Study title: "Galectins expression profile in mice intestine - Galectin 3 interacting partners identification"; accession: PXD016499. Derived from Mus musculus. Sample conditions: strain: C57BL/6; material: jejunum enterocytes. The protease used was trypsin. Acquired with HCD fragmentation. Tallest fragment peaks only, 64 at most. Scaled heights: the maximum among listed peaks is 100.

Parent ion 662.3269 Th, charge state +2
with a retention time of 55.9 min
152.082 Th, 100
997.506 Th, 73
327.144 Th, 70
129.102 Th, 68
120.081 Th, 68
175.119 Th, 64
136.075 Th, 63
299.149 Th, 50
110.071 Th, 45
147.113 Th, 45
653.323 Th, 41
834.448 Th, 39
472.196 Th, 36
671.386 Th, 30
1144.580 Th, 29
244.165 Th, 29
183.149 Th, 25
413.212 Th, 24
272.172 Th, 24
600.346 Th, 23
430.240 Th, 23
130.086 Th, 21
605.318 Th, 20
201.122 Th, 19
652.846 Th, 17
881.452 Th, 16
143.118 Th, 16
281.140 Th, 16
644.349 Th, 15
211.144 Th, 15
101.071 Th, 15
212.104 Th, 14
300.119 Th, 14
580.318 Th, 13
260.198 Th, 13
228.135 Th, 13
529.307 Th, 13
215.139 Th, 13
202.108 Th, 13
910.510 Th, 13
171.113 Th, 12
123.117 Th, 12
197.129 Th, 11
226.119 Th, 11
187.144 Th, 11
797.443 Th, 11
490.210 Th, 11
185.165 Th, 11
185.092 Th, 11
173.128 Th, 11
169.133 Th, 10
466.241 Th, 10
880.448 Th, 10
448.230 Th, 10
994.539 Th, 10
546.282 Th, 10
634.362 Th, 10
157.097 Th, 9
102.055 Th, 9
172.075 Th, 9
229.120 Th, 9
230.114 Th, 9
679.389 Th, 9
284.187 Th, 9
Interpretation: [Acetyl]-HFYYAAVPSAR, 0.80; or none of these, 0.20
Measured neutral mass: 1322.639 Da
Assigned peaks:
110.07 H immonium
120.08 F immonium
136.08 Y immonium
143.12 internal AV-CO
152.08 a1
157.10 internal PS-CO
169.13 internal VP-CO
171.11 internal AV
175.12 y1
185.09 internal PS
197.13 internal VP
299.15 a2
327.14 b2
413.21 y4-NH3
430.24 y4
472.20 b3-H2O
490.21 b3
529.31 y5
600.35 y6
653.32 precursor-H2O^2+
671.39 y7
834.45 y8
997.51 y9
1144.58 y10